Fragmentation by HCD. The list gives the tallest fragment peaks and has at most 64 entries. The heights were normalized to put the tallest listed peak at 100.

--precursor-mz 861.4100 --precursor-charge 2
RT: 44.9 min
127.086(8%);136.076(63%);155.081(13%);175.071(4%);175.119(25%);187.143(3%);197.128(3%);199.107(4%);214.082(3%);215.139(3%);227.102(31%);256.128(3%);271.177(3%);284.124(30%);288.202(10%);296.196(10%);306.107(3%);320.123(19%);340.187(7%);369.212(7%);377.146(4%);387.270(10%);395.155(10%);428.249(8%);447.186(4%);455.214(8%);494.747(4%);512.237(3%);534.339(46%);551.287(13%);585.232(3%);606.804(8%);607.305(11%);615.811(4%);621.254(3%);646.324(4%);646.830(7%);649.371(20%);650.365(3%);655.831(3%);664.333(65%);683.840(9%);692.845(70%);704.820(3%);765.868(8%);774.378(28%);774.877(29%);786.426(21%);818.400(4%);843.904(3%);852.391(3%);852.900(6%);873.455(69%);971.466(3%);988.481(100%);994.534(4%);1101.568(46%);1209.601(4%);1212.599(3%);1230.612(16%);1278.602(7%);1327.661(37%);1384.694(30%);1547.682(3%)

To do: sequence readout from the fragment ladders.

Precursor m/z = 861.4100, charge = 2+, neutral mass = 1720.805 Da.

From the C-terminus, the y series, with water plus one proton (19.018) as its origin:
y1 175.119: +156.101 = R
y2 288.202: +113.083 = L/I
y3 387.270: +99.068 = V
y4 534.339: +147.069 = F
y5 649.371: +115.032 = D
y6 786.426: +137.055 = H
y7 873.455: +87.029 = S
y8 988.481: +115.026 = D
y9 1101.568: +113.087 = L/I
y10 1230.612: +129.044 = E
y11 1327.661: +97.049 = P
y12 1384.694: +57.033 = G
Step from the last y ion to MH+: 337.12 = a gap (residues unknown)

b series, read from the N-terminus, starting from a proton (1.007):
b2 175.071: +174.064 = tentatively S + S
b4 395.155: +220.084 = a gap that could be G + Y
b6 621.254: +226.099 = a gap that could be E + P

Given the precursor mass, the b ion at 175.071 and the y ion at 1384.694 break bonds that are 163.06 apart: Y

Result: <174.064>YGPELDSHDFVLR, incomplete where a mass is shown. Any L could be I.

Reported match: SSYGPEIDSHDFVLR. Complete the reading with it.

174.064 = SS (calculated 174.064)
Whole peptide: calculated 1720.806 Da, measured 1720.805.

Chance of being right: 99%
Fragment assignments:
- 175.119: y1
- 288.202: y2
- 387.270: y3
- 534.339: y4
- 649.371: y5
- 786.426: y6
- 873.455: y7
- 988.481: y8
- 494.747: y8^2
- 1101.568: y9
- 551.287: y9^2
- 1230.612: y10
- 615.811: y10^2
- 1327.661: y11
- 664.333: y11^2
- 1384.694: y12
- 692.845: y12^2
- 774.378: y13^2
- 175.071: b2
- 395.155: b4
- 621.254: b6
- 1547.682: b14
- 271.177: y2-NH3
- 971.466: y8-NH3
- 1212.599: y10-H2O
- 606.804: y10-H2O^2
- 683.840: y12-H2O^2
- 765.868: y13-NH3^2
- 320.123: b3-H2O
- 377.146: b4-H2O
- 852.900: prec-NH3^2
- 127.086: internal GP-CO
- 155.081: internal GP
- 199.107: internal PE-CO
- 227.102: internal PE
- 284.124: internal GPE
- 340.187: internal PEI
- 447.186: internal YGPE
- 455.214: internal PEID
- 136.076: imm. Y
- 607.305: y10-H2O^2 M+1
- 774.877: y13^2 M+1